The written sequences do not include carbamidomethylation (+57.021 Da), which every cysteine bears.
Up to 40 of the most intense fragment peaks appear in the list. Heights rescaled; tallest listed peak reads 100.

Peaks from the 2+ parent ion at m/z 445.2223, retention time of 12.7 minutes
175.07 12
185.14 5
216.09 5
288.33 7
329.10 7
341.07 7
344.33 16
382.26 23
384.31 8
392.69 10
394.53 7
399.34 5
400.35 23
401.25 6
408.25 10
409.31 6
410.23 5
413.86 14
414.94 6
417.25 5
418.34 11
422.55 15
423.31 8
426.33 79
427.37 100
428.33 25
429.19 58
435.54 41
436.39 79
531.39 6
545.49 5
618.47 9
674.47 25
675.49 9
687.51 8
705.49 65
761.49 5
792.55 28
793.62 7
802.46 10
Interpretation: PSSSLNER
Probability correct: 99%
Modifications: none
Chemical formula: C35H60N12O15
Precursor mass error: -0.1 ppm
Intensity explained: 32%
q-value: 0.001
Source protein: ABC transporter family protein (TS59_0209, A0AAE2JT70)
Protein positions: 370-377
Neutral mass: 888.430 Da
Order not fixed by the main ion series: N6-R8
Annotated peaks: b2 = 185.14, y6-H2O²⁺ = 344.33, y3-H2O = 400.35, y3 = 418.34, p-H2O²⁺ = 436.39, y4 = 531.39, y5 = 618.47, y6 = 705.49, y7 = 792.55, y7 M+1 = 793.62

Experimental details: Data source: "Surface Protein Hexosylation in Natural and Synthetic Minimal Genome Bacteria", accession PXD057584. Organisms in this study: Mycoplasmoides genitalium G37 and Mycoplasma mycoides subsp. capri str. GM12. Sample conditions: strain: JCVI-Syn3A; material: membrane-enriched cell fraction; genotype: synthetic minimal genome; medium: SP4 medium with 3 mg/mL maltose; time: stationary phase; extract: trypsin/Lys-C digest, C18 cleanup. The enzyme used for digestion was trypsin. The mass spectrometer used for acquisition was LTQ Orbitrap Velos Pro. Fragment masses are of low resolution, good to about 0.5 m/z.